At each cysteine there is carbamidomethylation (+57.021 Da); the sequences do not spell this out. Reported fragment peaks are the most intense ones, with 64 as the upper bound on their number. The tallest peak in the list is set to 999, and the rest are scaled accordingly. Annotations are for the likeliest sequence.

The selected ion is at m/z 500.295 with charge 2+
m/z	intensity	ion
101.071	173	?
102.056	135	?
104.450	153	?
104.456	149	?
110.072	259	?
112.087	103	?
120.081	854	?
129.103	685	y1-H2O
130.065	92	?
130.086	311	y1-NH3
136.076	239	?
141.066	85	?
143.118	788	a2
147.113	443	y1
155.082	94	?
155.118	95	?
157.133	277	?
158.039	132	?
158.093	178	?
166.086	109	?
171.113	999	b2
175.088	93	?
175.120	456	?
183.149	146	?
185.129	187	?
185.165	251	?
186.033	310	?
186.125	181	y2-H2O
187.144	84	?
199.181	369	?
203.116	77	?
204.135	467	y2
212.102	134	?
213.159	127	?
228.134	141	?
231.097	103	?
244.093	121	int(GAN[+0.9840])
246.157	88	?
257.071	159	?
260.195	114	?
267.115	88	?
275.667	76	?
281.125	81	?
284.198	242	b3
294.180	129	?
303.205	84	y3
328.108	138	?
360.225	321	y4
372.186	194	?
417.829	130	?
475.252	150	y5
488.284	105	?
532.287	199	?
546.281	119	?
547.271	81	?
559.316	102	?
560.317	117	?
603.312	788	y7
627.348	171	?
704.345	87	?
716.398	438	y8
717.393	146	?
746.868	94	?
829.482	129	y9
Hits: {"VAIIGAN[+0.9840]GVGK": 0.99}
Molecular formula: C44H78N12O14 | Calculated monoisotopic mass: 998.5760 Da | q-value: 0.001 | Source protein: ABC transporter, ATP-binding protein YbiT (L490_2851, A0ABR4RD17) | Species: Bordetella bronchiseptica | Measured neutral mass: 998.575 Da

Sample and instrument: Species sampled: Bordetella bronchiseptica. French press lysis; ultracentrifugation into soluble and insoluble fractions; short SDS-PAGE stacking, one gel slice per sample, in-gel trypsin digestion; nanoLC C18 500 mm, 170 min gradient; Q Exactive HCD top-15 DDA. The sample: material: cells; medium: Stainer-Scholte medium. Enzyme used for proteolysis: trypsin. Acquisition was done on Q Exactive.